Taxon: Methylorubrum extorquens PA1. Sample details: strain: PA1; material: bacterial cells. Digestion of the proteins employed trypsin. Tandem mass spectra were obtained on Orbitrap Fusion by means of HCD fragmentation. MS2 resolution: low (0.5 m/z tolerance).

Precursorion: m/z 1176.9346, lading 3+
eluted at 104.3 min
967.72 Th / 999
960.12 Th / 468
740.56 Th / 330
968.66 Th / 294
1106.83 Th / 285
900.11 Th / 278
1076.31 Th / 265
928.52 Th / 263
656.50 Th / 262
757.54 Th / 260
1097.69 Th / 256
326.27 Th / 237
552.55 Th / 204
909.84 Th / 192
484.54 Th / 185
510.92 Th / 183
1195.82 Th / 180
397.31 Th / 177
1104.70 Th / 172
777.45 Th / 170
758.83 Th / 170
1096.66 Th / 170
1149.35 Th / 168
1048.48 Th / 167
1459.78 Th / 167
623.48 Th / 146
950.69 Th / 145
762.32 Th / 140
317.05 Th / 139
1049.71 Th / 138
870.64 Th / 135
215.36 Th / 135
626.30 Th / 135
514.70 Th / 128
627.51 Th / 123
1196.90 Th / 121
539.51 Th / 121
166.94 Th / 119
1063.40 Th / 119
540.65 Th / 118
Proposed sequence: IVLVNSNPATIMTDPDMADATYVEPITPEIVAK, 90%
Modifications: none
Elemental formula: C156H254N36O52S2
Theoretical neutral mass: 3527.7779 Da
Precursor error: +1.1 ppm
Bonds covered: 10 of 32
Protein: Carbamoyl phosphate synthase large chain (carB, A0AAX3WIG1)
Residues: 44-76
Measured neutral mass: 3527.782 Da
Interpreted peaks: 656.50: y6, 757.54: y7 +T, 870.64: y8 +I, 967.72: y9 +P, 484.54: y9++, 1096.66: y10 +E, 1195.82: y11 +V, 1459.78: y13 +TY, 326.27: b3 +IVL, 539.51: b5 +VN, 740.56: b7 +SN, 950.69: y9-NH3, 1104.70: b11-H2O, 968.66: y9 iso1, 1196.90: y11 iso1